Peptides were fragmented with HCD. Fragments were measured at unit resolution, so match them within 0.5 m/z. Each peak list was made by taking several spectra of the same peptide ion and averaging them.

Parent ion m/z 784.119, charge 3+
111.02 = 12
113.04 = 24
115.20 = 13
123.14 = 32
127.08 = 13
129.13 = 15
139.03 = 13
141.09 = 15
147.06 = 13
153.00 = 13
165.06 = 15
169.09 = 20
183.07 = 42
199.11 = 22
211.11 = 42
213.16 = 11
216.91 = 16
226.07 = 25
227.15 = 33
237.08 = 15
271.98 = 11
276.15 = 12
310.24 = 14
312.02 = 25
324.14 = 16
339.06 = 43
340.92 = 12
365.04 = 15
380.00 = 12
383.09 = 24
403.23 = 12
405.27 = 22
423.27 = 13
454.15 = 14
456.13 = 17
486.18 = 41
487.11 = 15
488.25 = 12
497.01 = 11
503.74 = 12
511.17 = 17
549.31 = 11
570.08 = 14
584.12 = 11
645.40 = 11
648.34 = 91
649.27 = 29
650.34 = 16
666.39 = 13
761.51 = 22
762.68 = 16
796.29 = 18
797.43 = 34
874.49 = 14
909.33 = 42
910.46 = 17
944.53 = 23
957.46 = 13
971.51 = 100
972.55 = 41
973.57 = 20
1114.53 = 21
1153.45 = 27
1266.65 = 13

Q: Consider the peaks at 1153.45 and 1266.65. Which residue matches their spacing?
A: The gap is 113.20, which matches leucine or isoleucine (L/I), residue mass 113.08.

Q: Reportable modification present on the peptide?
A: None.

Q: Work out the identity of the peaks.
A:
y1-H2O+ 129.13
y1+ 147.06
a2+ 199.11
b2+ 227.15
y4++ or b5++ 276.15
y2+ 310.24
y3-H2O+ 405.27
y3+ 423.27
b4+ 454.15
y8++ 486.18
y5+ 648.34
y5+ M+1 649.27
b6+ 666.39
y6+ 761.51
y7+ 874.49
b8+ 909.33
b8+ M+1 910.46
y8+ 971.51
y8+ M+1 972.55
b10+ 1153.45
b11+ 1266.65

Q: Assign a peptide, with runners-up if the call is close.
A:
#1 LIINPDNEPFLLPIIPQIYK 0.99